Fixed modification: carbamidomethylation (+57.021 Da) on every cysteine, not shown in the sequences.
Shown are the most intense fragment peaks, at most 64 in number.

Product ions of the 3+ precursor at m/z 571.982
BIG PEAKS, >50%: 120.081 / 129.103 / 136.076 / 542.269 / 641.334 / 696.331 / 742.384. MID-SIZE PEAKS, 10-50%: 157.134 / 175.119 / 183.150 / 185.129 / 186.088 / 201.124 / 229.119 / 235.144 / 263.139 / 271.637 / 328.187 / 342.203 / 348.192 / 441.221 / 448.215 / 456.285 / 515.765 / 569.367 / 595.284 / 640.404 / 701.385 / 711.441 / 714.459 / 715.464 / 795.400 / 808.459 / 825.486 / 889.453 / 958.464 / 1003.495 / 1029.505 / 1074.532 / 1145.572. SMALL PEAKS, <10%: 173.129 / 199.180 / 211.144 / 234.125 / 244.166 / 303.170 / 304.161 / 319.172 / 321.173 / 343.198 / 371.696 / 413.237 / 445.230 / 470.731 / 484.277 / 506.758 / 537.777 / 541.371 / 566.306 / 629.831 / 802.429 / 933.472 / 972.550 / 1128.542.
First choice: KVDLIAANFTVTHER 0.99
Modified residues: none
Molecular formula: C76H124N22O23
Organism: Photorhabdus laumondii
Precursor neutral mass: 1712.924 Da
Order taken from the database: K1-D3
Labelled peaks: 120.081 is imm. F, 157.134 is IA-CO internal, 173.129 is TV-CO internal, 175.119 is y(1), 185.129 is IA internal, 186.088 is AN internal, 201.124 is TV internal, 211.144 is b(2)-NH3, 229.119 is DL internal, 271.637 is y(4)^2, 304.161 is y(2), 321.173 is y(5)^2, 328.187 is VDL internal, 342.203 is DLI internal, 343.198 is b(3), 348.192 is FTV internal, 371.696 is y(6)^2, 413.237 is DLIA internal, 441.221 is y(3), 445.230 is y(7)^2, 456.285 is b(4), 541.371 is a(5), 542.269 is y(4), 566.306 is p-NH3^3, 569.367 is b(5), 629.831 is y(11)^2, 640.404 is b(6), 641.334 is y(5), 711.441 is b(7), 742.384 is y(6), 808.459 is b(8)-NH3, 825.486 is b(8), 889.453 is y(7), 972.550 is b(9), 1003.495 is y(8), 1074.532 is y(9), 1128.542 is y(10)-NH3, 1145.572 is y(10)

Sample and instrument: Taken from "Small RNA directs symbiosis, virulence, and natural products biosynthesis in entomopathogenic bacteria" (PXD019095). The sample under study is from Photorhabdus laumondii. Proteolysis: trypsin. Data acquired on Q Exactive.